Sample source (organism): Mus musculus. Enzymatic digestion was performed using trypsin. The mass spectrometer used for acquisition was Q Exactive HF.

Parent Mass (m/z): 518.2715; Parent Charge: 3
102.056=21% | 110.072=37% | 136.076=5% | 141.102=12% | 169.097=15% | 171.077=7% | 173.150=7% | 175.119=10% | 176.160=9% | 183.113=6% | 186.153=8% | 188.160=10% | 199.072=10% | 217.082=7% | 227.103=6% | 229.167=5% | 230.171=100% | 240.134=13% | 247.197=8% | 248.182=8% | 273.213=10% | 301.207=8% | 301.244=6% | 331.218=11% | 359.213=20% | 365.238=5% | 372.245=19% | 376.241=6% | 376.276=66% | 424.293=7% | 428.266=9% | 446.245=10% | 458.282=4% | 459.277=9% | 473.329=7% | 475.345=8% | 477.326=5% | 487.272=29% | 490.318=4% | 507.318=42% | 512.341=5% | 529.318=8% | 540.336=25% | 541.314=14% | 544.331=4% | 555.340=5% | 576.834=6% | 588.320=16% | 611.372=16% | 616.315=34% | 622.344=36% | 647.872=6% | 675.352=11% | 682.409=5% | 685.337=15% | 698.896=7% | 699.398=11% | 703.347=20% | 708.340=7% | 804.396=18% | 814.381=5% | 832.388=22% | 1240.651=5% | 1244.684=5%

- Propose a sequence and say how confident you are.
  [+229.1629]-EQESEVDMK[+229.1629] (high, 99%)

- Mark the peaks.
  E immonium 102.056
cleaved tag 230.171
a1+ 331.218
b1+ 359.213
y1+ 376.276
a2+ 459.277
b2+ 487.272
y2+ 507.318
a3+ 588.320
b3+ 616.315
y3+ 622.344
a4+ 675.352
b4-H2O+ 685.337
b4+ 703.347
a5+ 804.396
b5-H2O+ 814.381
b5+ 832.388